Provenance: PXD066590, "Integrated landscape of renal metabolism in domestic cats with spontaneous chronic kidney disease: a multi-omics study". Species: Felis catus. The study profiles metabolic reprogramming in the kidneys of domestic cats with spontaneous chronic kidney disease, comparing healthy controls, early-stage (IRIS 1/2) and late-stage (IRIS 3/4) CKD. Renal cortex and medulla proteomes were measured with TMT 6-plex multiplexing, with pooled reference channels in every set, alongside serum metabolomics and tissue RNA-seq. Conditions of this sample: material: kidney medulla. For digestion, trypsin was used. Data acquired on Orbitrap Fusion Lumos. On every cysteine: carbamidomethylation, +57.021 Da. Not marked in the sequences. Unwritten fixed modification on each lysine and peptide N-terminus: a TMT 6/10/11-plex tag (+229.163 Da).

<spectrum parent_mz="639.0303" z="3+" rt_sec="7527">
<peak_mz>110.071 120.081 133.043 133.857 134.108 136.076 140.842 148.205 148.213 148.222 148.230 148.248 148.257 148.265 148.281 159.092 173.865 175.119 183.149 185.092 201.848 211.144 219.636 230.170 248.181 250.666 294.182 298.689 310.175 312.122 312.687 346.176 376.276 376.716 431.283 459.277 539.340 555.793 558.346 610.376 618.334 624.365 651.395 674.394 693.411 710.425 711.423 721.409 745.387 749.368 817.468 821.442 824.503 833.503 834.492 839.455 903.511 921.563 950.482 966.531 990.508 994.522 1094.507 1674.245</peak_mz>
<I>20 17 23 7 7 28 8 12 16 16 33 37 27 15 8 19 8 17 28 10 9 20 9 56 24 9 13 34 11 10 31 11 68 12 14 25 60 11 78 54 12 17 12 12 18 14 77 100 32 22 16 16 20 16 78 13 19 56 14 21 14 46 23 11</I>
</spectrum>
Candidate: TGAVYLCPLTAYK - 99%
Calculated mass: 1914.0691 Da
Precursor error: +0.0 ppm
Intensity explained: 55%
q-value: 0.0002
Precursor neutral mass: 1914.069 Da
Stretches of unproven order: T1-A3
Interpreted peaks: 376.276 y1 +K, 539.340 y2 +Y, 610.376 y3 +A, 711.423 y4 +T, 824.503 y5 +L, 921.563 y6 +P, 459.277 b3 +TGA, 558.346 b4 +V, 721.409 b5 +Y, 834.492 b6 +L, 994.522 b7 +C, 693.411 y4-H2O, 431.283 a3, 966.531 a7, 183.149 int PL-CO, 211.144 int PL, 133.043 C(cam) immonium, 136.076 Y immonium, 230.170 intact tag